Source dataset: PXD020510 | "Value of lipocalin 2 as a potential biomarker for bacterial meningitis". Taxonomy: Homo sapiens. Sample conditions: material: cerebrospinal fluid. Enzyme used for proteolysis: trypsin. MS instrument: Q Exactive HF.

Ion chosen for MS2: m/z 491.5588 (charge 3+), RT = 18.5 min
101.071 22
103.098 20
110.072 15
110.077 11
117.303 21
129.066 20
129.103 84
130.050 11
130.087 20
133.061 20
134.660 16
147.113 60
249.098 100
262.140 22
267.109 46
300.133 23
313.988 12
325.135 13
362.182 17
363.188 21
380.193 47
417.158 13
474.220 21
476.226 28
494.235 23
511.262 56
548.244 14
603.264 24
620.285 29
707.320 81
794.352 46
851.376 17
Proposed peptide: EHLNQGSSQETDK
Probability: 99%
Elemental formula: C58H93N19O26
Theoretical neutral mass: 1471.6539 Da
Precursor error: +0.4 ppm
Share of listed intensity explained: 77%
Backbone bonds with an ion: 10 of 12
Organism: Homo sapiens
Measured neutral mass: 1471.655 Da
Order not shown by the fragments: E1-H2, Q9-E10
Interpreted peaks: [(147.113, "y1"), (262.140, "y2"), (363.188, "y3"), (620.285, "y5"), (707.320, "y6"), (794.352, "y7"), (851.376, "y8"), (267.109, "b2"), (380.193, "b3"), (494.235, "b4"), (129.103, "y1-18"), (130.087, "y1-17"), (474.220, "y4-18"), (603.264, "y5-17"), (249.098, "b2-18"), (362.182, "b3-18"), (476.226, "b4-18"), (300.133, "int(NQG)"), (101.071, "imm(Q)"), (110.072, "imm(H)")]